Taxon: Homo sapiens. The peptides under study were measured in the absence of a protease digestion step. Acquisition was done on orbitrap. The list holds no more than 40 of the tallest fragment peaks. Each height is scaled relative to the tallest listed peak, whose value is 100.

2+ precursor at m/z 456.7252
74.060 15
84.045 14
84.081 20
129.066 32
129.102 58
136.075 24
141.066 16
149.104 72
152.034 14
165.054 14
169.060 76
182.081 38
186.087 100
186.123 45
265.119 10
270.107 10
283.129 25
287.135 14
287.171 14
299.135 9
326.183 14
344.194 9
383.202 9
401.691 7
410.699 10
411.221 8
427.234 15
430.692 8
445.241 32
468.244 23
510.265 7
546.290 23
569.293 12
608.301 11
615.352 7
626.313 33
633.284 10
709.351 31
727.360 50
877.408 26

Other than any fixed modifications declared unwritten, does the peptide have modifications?
No modifications to list.

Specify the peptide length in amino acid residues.
It has 9 residues.

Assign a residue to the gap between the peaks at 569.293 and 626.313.
That is a gap of 57.020, so it matches glycine (G) (residue mass 57.021).

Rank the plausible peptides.
GQTGTGKTY
Confidence in the match: 98%

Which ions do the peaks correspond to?
74.060 Imm-T, 84.045 Imm-Q-NH3, 84.081 Imm-K-NH3, 136.075 Imm-Y, 169.060 b(2)-NH3, 182.081 y(1), 186.087 b(2), 186.123 int(GK), 265.119 y(2)-H2O, 270.107 b(3)-NH3, 283.129 y(2), 287.135 b(3), 287.171 int(TGK), 344.194 int(GTGK), 411.221 y(3), 468.244 y(4), 569.293 y(5), 608.301 y(6)-H2O, 626.313 y(6), 709.351 y(7)-H2O, 727.360 y(7)

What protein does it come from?
Kinesin-like protein KIFC2 (KIFC2, Q96AC6), residues 484 to 492; the same sequence is also encoded elsewhere (other genes: 2).

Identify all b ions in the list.
b2 and b3.

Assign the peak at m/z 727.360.
It is y(7) at m/z 727.360: the last 7 residues (TGTGKTY), charge 1+.